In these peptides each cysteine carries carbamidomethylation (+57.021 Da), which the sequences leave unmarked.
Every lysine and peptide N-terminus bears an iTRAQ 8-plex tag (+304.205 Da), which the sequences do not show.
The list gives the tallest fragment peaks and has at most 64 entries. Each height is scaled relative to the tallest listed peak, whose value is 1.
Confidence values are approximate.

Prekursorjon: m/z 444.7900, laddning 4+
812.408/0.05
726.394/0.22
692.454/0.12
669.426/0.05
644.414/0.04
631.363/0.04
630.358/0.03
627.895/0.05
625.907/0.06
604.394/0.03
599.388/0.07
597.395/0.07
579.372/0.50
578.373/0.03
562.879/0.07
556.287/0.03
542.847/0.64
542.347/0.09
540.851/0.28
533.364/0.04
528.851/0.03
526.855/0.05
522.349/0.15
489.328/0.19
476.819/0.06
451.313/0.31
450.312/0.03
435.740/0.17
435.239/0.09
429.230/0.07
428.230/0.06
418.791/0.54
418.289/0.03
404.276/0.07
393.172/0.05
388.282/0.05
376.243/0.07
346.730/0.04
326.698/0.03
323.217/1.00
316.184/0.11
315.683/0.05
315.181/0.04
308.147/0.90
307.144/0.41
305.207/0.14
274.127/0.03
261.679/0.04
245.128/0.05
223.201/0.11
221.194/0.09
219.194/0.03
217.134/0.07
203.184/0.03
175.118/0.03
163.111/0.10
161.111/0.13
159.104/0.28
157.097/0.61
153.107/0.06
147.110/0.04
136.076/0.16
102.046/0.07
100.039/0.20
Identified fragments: 451.313 (y1 +K), 522.349 (y2 +A), 261.679 (y2(2+)), 579.372 (y3 +G), 692.454 (y4 +L), 346.730 (y4(2+)), 562.879 (y5(2+) +K), 644.414 (y6(2+) +Y), 376.243 (b1 +A), 489.328 (b2 +I), 542.847 (b4(2+) +YK), 599.388 (b5(2+) +L), 627.895 (b6(2+) +G), 136.076 (immonium Y), 305.207 (tag ion)
Putative IDs:
* AIYKLGAK, probability 0.99
Molecular formula: C62[13C]21H142N19[15N]3O19 | Mass error: -7.2 ppm | Explained intensity: 28% | Bond coverage: 7 of 7 | Organism: Phaeodactylum tricornutum

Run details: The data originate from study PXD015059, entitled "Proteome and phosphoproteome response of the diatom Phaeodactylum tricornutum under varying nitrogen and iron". Organism: Phaeodactylum tricornutum. Sample conditions: material: cells. Protease for the digest: trypsin. Measured on LTQ Orbitrap Velos.